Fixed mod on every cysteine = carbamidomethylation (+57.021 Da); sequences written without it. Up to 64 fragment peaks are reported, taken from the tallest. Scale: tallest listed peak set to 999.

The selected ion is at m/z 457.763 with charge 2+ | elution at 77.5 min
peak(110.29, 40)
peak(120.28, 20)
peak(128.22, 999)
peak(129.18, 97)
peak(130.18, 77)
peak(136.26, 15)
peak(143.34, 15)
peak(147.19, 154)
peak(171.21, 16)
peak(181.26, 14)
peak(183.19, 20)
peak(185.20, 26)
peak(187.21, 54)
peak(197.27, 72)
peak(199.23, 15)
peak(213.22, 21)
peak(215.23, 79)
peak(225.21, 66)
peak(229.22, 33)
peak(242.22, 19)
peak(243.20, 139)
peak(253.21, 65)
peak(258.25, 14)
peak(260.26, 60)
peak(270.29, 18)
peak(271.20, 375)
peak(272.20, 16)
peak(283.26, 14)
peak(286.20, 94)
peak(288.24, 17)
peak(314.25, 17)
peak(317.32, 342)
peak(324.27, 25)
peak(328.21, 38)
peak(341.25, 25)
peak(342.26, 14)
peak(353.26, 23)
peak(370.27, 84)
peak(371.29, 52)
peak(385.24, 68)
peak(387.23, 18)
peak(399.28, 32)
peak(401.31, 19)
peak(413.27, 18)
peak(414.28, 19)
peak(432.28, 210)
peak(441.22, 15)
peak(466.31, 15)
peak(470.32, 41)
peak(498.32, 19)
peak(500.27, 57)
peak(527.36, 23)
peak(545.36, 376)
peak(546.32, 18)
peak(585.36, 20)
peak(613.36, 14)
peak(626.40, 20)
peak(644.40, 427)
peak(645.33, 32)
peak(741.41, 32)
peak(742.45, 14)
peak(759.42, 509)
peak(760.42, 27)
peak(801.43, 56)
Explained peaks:
  128.22 a1
  147.19 y1
  243.20 a2
  253.21 b2-H2O
  260.26 y2
  271.20 b2
  317.32 y3
  353.26 b3-NH3
  370.27 b3
  432.28 y4
  527.36 y5-H2O
  545.36 y5
  546.32 y5 iso1
  626.40 y6-H2O
  644.40 y6
  645.33 y6 iso1
  741.41 y7-H2O
  759.42 y7
  760.42 y7 iso1
Leading candidate: [Acetyl]-LDVLDGLK
Estimated probability: 0.80
Neutral mass: 913.511 Da

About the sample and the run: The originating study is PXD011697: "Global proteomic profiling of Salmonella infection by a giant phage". Species: Salmonella phage SPN3US. Sample details: material: cells; medium: M9CA medium with glucose. Proteins were proteolysed with trypsin. Instrument = Orbitrap Fusion Lumos. Fragment tolerance: 0.5 m/z.